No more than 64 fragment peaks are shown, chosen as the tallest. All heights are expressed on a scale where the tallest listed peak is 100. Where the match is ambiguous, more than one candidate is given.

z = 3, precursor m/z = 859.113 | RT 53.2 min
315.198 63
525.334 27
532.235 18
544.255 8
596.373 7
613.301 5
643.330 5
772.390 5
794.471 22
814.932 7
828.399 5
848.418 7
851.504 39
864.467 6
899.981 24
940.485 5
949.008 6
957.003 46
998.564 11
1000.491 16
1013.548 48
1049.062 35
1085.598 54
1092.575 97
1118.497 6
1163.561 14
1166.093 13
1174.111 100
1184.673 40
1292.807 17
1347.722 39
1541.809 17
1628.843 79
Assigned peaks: [(315.198, "y3"), (525.334, "y5"), (596.373, "y6"), (794.471, "y8"), (851.504, "y9"), (998.564, "y10"), (1085.598, "y11"), (1184.673, "y12"), (1347.722, "y13"), (1541.809, "y15"), (1628.843, "y16"), (814.932, "y16++"), (864.467, "y17++"), (899.981, "y18++"), (957.003, "y19++"), (1013.548, "y20++"), (1049.062, "y21++"), (1092.575, "y22++"), (1174.111, "y23++"), (848.418, "b8"), (532.235, "b5-H2O")]
Proposed peptide: DIYSALNAVSGHYVSFGPTAPIPAK - 99%
Calculated mass: 2574.3118 Da; Bonds covered: 18 of 24; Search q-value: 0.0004; Observed mass: 2574.317 Da

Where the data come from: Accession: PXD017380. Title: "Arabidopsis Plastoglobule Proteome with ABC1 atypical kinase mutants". The sample is from Arabidopsis thaliana. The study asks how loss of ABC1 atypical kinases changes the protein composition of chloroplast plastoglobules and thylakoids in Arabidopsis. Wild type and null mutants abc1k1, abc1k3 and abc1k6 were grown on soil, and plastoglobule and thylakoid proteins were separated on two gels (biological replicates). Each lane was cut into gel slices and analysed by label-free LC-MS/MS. Sample conditions: strain: Col-0; time: 2.5 weeks growth; medium: soil, 16 hour photoperiod. Peptides were generated by digestion with trypsin. Note that the instrument was Q Exactive.